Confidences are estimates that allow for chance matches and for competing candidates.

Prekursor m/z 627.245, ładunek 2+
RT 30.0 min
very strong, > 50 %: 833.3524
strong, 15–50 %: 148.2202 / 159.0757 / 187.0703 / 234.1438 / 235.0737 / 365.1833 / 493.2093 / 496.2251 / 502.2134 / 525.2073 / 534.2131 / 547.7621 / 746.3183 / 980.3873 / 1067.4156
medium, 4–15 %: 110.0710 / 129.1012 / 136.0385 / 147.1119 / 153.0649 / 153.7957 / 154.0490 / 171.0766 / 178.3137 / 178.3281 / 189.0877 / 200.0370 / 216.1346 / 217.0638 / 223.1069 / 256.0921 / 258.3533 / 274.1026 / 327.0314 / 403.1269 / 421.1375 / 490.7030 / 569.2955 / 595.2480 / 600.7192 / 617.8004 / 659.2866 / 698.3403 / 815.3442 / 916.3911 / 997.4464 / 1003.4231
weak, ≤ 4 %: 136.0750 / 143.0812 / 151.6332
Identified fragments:
147.1119  y1+ +K
234.1438  y2+ +S
365.1833  y3+ +M
496.2251  y4+ +M
659.2866  y5+ +Y
746.3183  y6+ +S
833.3524  y7+ +S
980.3873  y8+ +M[Oxidation]
490.7030  y8++
1067.4156  y9+ +S
534.2131  y9++
187.0703  b2+ +DA
274.1026  b3+ +S
421.1375  b4+ +M[Oxidation]
129.1012  y1-H2O+
216.1346  y2-H2O+
815.3442  y7-H2O+
916.3911  y8-CH4SO+
1003.4231  y9-CH4SO+
502.2134  y9-CH4SO++
525.2073  y9-H2O++
256.0921  b3-H2O+
403.1269  b4-H2O+
159.0757  a2+
595.2480  p-CH4SO++
217.0638  internal SM[Oxidation]-H2O
235.0737  internal SM[Oxidation]
136.0750  imm Y
Leading candidate: DASM[Oxidation]SSYMMSK
P(correct): 0.99
Other candidates: n/a
PTMs: oxidation on M4 | Calculated mass: 1252.4774 Da | Bond coverage: 9 of 10 | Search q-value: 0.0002 | Measured neutral mass: 1252.475 Da | Residues the ladder does not order: D1-A2

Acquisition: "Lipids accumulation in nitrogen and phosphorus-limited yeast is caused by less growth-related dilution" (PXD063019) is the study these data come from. Organisms in this study: Yarrowia lipolytica and Rhodotorula toruloides. Protease for the digest: trypsin. How were the ions fragmented? By HCD.